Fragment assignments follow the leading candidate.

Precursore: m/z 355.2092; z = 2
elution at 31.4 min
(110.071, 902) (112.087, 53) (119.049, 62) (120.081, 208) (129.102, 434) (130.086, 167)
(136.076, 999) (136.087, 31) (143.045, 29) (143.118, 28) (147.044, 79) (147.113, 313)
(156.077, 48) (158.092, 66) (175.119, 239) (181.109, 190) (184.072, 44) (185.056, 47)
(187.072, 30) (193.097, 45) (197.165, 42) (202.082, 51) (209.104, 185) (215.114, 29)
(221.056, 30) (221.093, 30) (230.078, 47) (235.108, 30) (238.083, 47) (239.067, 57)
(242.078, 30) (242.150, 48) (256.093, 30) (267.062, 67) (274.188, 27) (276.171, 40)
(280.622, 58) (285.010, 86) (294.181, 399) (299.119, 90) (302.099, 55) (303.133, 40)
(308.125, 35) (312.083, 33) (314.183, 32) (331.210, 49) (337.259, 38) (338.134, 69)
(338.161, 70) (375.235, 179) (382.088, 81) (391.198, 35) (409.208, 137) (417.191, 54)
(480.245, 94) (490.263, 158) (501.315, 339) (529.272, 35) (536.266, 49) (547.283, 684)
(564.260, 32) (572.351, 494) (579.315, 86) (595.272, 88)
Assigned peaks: 110.071 -> imm(H); 572.351 -> y(6); 501.315 -> y(5); 175.119 -> y(1); 181.109 -> a(2); 209.104 -> b(2); 158.092 -> y(1)-NH3; 112.087 -> imm(R-NH3); 331.210 -> y(3); 242.150 -> internal AGL; 314.183 -> y(3)-NH3; 215.114 -> y(2)-NH3
ID: HAGLVGR
How sure: 90%
Also possible: -
Elemental formula: C30H52N12O8
Calculated monoisotopic mass: 708.4031 Da
Matched intensity: 31%
Backbone bonds with an ion: 4 of 6
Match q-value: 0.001
Order not shown by the fragments: G3-L4, V5-G6

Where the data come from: Protein cleavage by trypsin. Precursors were fragmented using HCD; instrument: Orbitrap Exploris 480.